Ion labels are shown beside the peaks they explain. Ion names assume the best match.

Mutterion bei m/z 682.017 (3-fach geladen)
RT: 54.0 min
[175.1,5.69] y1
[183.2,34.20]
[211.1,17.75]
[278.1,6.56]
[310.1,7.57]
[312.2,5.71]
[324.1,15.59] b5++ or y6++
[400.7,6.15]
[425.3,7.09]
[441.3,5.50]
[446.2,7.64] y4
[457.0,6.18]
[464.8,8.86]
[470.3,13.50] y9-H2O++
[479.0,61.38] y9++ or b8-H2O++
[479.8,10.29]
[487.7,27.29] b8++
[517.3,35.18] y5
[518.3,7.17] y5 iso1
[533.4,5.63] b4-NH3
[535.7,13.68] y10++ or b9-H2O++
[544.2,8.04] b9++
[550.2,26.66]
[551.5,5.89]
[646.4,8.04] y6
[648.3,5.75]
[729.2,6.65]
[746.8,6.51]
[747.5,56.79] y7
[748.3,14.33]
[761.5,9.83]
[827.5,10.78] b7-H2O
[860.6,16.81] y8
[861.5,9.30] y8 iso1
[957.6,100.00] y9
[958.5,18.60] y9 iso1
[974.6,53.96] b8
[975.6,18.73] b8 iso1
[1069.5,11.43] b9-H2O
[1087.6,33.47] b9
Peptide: RYETPPTELPITEAEAAR - very strong, 99%
Modified residues: none
Explained intensity: 74%
Bonds covered: 8 of 17
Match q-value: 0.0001
Protein match: Sulfite reductase [NADPH] hemoprotein beta-component (cysI, A9W4X6)
Position in protein: 24-41
Organism: Methylorubrum extorquens
Observed mass: 2043.029 Da

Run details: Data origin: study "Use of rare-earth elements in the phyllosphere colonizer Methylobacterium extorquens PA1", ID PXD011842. Sampled organism(s): Methylorubrum extorquens PA1. Recorded for this sample: strain: PA1; material: bacterial cells. Protein cleavage by trypsin. The peptide ions were fragmented by HCD; the mass spectrometer was Orbitrap Fusion. Expect fragment mass errors of up to 0.5 m/z.